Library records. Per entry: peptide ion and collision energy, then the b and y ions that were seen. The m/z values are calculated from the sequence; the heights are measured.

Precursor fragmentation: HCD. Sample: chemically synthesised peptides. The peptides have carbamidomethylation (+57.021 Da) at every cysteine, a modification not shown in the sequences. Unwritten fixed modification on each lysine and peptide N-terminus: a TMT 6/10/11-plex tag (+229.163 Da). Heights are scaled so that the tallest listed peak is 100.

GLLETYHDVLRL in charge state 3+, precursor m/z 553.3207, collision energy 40
> 132.102	3 [y1]
> 287.192	13 [b1]
> 288.203	8 [y2]
> 376.724	46 [y6^2]
> 400.276	68 [b2]
> 401.287	17 [y3]
> 458.256	2 [y7^2]
> 500.355	51 [y4]
> 508.780	2 [y8^2]
> 513.360	69 [b3]
> 522.290	4 [b7^2]
> 579.803	17 [b8^2]
> 615.382	85 [y5]
> 629.337	2 [b9^2]
> 629.843	3 [y10^2]
> 642.402	100 [b4]
> 743.450	58 [b5]
> 752.441	52 [y6]
> 906.513	17 [b6]
> 915.505	10 [y7]
> 1016.552	6 [y8]
> 1145.595	3 [y9]
> 1258.679	2 [y10]

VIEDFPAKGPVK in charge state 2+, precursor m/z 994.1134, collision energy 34
> 329.239	52 [b1]
> 376.276	36 [y1]
> 442.323	23 [b2]
> 571.365	23 [b3]
> 572.397	19 [y3]
> 577.887	26 [y7^2]
> 629.418	44 [y4]
> 651.421	74 [y8^2]
> 679.908	9 [b8^2]
> 686.392	100 [b4]
> 708.419	8 [b9^2]
> 708.934	13 [y9^2]
> 756.945	2 [b10^2]
> 773.456	6 [y10^2]
> 806.479	18 [b11^2]
> 829.998	13 [y11^2]
> 833.461	32 [b5]
> 986.676	12 [y5]
> 1001.551	6 [b7]
> 1057.713	6 [y6]
> 1154.766	39 [y7]
> 1301.835	26 [y8]
> 1358.808	7 [b8]
> 1416.861	7 [y9]
> 1545.904	5 [y10]

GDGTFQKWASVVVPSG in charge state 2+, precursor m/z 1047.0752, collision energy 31
> 260.124	14 [y3]
> 287.192	1 [b1]
> 359.193	3 [y4]
> 402.219	6 [b2]
> 689.880	5 [b8^2]
> 725.398	10 [b9^2]
> 768.914	23 [b10^2]
> 817.959	4 [y13^2]
> 818.448	50 [b11^2]
> 867.983	100 [b12^2]
> 917.517	84 [b13^2]
> 1009.559	1 [b15^2]
> 1192.673	1 [b7]
> 1449.789	1 [b9]

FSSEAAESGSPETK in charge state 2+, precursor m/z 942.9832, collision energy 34
> 376.276	45 [y1]
> 377.239	45 [b1]
> 464.271	27 [b2]
> 477.323	64 [y2]
> 551.303	18 [b3]
> 680.345	64 [b4]
> 703.419	100 [y4]
> 751.382	45 [b5]
> 790.451	18 [y5]
> 822.419	36 [b6]
> 847.472	27 [y6]
> 934.504	100 [y7]
> 951.462	45 [b7]
> 1038.494	18 [b8]
> 1063.547	18 [y8]
> 1095.516	9 [b9]
> 1134.584	18 [y9]
> 1182.548	27 [b10]
> 1205.621	18 [y10]